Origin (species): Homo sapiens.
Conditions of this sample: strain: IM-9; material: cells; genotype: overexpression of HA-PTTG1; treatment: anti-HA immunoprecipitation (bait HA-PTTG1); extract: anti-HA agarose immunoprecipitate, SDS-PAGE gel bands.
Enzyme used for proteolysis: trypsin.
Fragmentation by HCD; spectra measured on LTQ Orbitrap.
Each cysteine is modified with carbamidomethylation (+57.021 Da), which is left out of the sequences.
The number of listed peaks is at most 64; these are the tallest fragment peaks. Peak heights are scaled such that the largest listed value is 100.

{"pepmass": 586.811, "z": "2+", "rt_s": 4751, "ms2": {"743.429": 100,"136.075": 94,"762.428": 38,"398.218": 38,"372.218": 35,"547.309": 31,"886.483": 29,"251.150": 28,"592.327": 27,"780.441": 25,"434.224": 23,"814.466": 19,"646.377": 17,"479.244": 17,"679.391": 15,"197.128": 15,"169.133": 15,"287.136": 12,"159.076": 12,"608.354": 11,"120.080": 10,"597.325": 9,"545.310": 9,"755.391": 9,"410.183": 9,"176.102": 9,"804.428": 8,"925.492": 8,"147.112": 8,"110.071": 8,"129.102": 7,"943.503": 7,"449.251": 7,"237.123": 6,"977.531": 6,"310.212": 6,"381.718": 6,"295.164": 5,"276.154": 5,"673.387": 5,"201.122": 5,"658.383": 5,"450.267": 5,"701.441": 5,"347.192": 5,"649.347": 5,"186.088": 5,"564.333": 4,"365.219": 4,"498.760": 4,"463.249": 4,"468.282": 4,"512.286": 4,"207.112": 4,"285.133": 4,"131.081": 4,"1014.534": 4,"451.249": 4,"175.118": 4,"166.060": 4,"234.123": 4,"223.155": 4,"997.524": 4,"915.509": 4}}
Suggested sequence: TGQPMIHIYL
P(correct): 0.55
Observed mass: 1171.607 Da
Peaks accounted for: 295.164 -> y2 | 545.310 -> y4 | 658.383 -> y5 | 886.483 -> y7 | 1014.534 -> y8 | 159.076 -> b2 | 287.136 -> b3 | 997.524 -> y8-17 | 131.081 -> a2 | 479.244 -> internal PMIH | 592.327 -> internal PMIHI | 755.391 -> internal PMIHIY | 110.071 -> imm H | 136.075 -> imm Y